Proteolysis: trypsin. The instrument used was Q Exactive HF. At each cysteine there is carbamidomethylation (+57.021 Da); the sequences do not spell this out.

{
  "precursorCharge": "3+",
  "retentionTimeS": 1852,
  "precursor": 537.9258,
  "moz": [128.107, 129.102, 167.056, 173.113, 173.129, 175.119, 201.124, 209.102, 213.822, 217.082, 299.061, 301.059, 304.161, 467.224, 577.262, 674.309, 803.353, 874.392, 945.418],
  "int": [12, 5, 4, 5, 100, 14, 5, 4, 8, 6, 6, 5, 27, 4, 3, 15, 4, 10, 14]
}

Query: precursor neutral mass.
That works out to 1610.756 Da: (m/z − 1.00728) × 3.

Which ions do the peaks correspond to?
| m/z | ion |
|---|---|
| 173.129 | a2 |
| 304.161 | y2 |
| 674.309 | y6 |
| 175.119 | y1 |
| 945.418 | y9 |
| 874.392 | y8 |
| 217.082 | internal SE |
| 201.124 | b2 |
| 209.102 | internal HA |
| 467.224 | internal SEIH |
| 803.353 | y7 |
| 577.262 | y5 |

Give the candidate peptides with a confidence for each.
SISEIHAAEPSADER, firm, 99%

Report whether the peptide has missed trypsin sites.
There are none.

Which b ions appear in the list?
b2.